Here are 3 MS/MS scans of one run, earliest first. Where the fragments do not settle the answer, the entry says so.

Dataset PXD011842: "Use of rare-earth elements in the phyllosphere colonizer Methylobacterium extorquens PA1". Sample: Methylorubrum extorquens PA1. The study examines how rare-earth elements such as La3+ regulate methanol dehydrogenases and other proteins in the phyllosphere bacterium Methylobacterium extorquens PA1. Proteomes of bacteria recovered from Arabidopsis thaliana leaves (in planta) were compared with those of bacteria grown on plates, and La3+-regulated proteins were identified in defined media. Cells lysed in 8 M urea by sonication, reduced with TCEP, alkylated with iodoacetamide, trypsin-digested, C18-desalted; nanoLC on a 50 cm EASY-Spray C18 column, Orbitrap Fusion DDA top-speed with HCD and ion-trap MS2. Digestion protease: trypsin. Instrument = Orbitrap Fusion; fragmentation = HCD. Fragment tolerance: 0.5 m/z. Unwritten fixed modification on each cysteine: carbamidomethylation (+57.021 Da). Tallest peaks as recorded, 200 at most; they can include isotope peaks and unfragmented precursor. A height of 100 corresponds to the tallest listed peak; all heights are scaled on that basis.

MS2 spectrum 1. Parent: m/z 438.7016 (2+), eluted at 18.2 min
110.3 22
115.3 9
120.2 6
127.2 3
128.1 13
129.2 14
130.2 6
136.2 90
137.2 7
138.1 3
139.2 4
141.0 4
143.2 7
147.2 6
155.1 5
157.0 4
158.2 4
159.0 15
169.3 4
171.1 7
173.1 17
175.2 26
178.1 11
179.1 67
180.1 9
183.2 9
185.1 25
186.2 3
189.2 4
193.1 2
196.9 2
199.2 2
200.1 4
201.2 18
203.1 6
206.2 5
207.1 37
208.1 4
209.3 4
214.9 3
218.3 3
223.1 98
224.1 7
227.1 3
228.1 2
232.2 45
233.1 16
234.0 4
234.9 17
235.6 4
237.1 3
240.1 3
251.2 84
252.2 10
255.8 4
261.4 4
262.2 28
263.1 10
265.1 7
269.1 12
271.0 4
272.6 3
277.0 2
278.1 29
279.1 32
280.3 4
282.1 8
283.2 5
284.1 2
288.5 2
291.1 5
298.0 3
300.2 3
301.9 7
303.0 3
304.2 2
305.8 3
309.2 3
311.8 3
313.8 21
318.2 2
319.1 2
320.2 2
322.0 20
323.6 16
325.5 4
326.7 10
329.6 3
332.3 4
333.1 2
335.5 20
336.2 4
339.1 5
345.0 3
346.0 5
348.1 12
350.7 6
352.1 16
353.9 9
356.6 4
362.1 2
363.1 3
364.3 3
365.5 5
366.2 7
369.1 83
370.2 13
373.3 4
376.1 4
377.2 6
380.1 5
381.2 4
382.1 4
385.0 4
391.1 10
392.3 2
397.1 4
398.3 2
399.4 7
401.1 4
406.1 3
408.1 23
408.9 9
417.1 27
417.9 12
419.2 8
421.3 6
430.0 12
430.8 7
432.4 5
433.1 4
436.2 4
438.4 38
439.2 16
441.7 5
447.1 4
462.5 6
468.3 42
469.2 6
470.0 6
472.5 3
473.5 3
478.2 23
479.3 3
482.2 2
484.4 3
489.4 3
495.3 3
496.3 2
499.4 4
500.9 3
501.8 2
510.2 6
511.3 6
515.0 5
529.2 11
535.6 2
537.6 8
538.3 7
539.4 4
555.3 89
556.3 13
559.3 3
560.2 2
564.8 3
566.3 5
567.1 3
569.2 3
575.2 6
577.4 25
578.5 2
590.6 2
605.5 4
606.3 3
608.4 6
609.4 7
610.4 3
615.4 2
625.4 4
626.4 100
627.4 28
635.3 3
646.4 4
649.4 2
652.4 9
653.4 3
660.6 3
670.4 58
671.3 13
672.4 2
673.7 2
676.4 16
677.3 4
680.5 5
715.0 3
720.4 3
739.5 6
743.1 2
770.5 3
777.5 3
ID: [Carbamyl]-YDSVHGR
Conf.: probable
Alternative assignments: none in contention
Theoretical neutral mass: 875.3886 Da
Fragment matches: y1 (175.2); y2 (232.2); y3 (369.1); y4 (468.3); y4++ (234.9); y5 (555.3); y6 (670.4); b1 (207.1); y6-H2O (652.4); b3-H2O (391.1); a1 (179.1); precursor-H2O++ (430.0); imm. Y (136.2); y3 iso1 (370.2); y4 iso1 (469.2); y5 iso1 (556.3); y6-H2O iso1 (653.4); y6 iso1 (671.3)

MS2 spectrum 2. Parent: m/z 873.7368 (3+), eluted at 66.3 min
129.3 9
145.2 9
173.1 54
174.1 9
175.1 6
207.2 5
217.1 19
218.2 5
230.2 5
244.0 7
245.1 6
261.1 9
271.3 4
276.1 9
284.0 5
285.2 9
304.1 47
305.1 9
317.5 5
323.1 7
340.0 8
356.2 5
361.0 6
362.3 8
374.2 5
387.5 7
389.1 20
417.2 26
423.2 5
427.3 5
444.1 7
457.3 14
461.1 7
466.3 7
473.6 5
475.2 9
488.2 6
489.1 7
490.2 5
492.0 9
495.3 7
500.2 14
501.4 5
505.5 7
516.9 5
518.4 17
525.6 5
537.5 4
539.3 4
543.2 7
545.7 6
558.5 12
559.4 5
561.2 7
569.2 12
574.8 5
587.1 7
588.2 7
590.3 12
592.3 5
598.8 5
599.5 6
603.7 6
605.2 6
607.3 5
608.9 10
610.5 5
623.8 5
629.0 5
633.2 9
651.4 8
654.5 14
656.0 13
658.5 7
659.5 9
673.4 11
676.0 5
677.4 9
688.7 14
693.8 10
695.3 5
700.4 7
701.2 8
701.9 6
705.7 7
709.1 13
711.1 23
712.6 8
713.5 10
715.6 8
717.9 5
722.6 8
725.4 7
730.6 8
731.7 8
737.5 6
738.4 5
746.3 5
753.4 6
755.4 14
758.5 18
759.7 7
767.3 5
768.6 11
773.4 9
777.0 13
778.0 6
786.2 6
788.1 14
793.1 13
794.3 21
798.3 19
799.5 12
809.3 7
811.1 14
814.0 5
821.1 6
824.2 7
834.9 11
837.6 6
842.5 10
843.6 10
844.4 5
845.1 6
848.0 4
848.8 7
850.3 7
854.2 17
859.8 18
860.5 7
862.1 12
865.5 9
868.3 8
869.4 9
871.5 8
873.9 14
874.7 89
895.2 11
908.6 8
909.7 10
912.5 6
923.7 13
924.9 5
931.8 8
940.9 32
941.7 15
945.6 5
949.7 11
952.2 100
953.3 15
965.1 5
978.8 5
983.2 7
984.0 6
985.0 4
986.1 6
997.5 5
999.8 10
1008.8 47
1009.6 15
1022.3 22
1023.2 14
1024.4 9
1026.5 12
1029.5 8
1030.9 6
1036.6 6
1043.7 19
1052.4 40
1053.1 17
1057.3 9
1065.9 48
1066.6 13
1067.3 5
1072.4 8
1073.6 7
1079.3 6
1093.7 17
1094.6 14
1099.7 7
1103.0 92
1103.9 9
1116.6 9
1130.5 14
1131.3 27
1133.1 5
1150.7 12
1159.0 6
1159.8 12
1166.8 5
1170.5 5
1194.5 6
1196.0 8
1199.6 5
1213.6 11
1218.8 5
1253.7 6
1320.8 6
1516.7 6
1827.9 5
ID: [Carbamyl]-ADMESYGTHYIGRPSPLYYAER
Conf.: favoured
Alternative assignments: none in contention
Fragment matches: y2 (304.1); y5 (701.2); y13++ (793.1); y16++ (940.9); y17++ (1022.3); y18++ (1065.9); y19++ (1130.5); y20++ (1196.0); b2 (230.2); b3 (361.0); b9++ (518.4)

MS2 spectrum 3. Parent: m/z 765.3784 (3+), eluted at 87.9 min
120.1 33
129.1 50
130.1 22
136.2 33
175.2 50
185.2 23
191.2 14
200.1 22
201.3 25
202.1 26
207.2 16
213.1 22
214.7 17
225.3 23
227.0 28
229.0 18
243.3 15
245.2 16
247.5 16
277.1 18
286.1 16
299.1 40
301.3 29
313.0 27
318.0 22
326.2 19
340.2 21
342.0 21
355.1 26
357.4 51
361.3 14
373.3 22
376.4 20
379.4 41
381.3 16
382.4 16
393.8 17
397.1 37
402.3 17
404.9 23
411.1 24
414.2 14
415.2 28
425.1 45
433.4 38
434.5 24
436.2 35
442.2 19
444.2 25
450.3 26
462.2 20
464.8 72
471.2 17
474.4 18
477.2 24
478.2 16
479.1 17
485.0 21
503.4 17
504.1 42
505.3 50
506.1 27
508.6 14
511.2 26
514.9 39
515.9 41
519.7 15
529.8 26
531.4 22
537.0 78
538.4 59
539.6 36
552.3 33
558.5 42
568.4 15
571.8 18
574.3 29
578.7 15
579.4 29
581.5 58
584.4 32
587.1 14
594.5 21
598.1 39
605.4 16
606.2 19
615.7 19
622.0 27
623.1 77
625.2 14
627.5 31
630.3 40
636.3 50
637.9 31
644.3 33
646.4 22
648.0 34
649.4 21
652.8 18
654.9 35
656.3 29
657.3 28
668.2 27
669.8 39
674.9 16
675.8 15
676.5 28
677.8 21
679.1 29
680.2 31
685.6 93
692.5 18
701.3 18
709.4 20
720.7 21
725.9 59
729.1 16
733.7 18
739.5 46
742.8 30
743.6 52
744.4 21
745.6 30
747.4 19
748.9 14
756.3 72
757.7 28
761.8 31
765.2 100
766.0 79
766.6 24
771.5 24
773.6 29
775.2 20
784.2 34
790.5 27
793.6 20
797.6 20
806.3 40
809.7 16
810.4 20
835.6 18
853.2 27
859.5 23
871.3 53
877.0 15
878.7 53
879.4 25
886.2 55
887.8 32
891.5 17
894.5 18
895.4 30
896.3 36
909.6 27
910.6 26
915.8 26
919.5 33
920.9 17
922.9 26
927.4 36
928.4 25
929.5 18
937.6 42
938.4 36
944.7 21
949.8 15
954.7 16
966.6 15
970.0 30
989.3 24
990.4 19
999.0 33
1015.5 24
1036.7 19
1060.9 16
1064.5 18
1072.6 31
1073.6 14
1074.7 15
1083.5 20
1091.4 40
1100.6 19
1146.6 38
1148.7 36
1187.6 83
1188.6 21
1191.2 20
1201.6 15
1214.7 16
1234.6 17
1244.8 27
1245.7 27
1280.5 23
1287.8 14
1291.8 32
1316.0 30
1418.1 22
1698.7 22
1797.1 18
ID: EK[Carbamyl]GFGFVELGDGSGDAFLHIR
Conf.: favoured
Alternative assignments: [Carbamyl]-EKGFGFVELGDGSGDAFLHIR [outside chance]
Fragment matches for the leading candidate: y1 (175.2); y3 (425.1); y4 (538.4); y5 (685.6); y6 (756.3); y9 (1015.5); y10 (1072.6); y10++ (537.0); y11 (1187.6); y11++ (594.5); y12 (1244.8); y12++ (623.1); y15++ (793.6); y17++ (895.4); b2 (301.3); b4 (505.3); b6 (709.4); b7++ (404.9); b8 (937.6); b3-H2O (340.2); b7-H2O (790.5); imm. F (120.1); y10 iso1 (1073.6); y11 iso1 (1188.6)